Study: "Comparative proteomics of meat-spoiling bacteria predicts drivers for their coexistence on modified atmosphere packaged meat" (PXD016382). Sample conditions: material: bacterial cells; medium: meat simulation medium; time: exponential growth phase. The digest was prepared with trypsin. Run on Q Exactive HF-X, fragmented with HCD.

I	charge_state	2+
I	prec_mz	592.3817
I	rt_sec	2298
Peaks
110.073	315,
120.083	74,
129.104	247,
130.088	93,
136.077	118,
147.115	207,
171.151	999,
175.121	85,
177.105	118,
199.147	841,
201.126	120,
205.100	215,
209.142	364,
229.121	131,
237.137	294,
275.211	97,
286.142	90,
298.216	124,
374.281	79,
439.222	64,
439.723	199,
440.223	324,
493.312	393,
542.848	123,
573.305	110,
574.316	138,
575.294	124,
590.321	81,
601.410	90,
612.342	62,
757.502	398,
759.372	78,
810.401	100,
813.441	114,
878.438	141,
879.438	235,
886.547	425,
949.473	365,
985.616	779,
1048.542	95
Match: VVVEGVNIVKK (firm, 99%)
Mods: none; Monoisotopic mass: 1182.7336 Da; Mass error: +12.9 ppm; Cleavages seen: 8 of 10; Source protein: Large ribosomal subunit protein uL24 (rplX, A0AB35FZP4); Protein positions: 33-43; Observed mass: 1182.749 Da
Matched peaks: 147.115 (y1 +K); 275.211 (y2 +K); 374.281 (y3 +V); 601.410 (y5 +NI); 757.502 (y7 +GV); 886.547 (y8 +E); 985.616 (y9 +V); 493.312 (y9++); 542.848 (y10++ +V); 199.147 (b2 +VV); 298.216 (b3 +V); 129.104 (y1-H2O); 130.088 (y1-NH3); 171.151 (a2); 201.126 (int. VE-CO); 229.121 (int. VE); 286.142 (int. VEG)